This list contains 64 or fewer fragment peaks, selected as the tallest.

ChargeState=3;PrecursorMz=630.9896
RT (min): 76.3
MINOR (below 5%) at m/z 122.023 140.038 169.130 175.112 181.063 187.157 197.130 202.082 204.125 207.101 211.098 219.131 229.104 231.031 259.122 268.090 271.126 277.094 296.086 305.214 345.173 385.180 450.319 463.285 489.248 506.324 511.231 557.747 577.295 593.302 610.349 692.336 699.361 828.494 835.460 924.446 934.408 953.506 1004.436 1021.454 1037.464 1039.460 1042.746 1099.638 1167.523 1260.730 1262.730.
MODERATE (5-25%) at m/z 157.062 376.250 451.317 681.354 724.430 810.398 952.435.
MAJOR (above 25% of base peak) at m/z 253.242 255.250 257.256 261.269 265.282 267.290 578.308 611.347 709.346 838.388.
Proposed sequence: [+304.2071]-TPSSWNESSC[+57.0215]K[+304.2071] (low, 60%)
Neutral mass: 1889.947 Da
Peak annotations:
305.214: whole tag
451.317: y1
611.347: y2
681.354: y3-NH3

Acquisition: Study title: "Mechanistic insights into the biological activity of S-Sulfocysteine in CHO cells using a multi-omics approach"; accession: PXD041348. The material is from Cricetulus griseus. Sample details: run type: fraction series; strain: CHO-K1 GS; material: cells; extract: tryptic peptides, high pH reversed-phase fraction; fraction: fraction 2. Digestion protease: trypsin. Run on timsTOF Pro.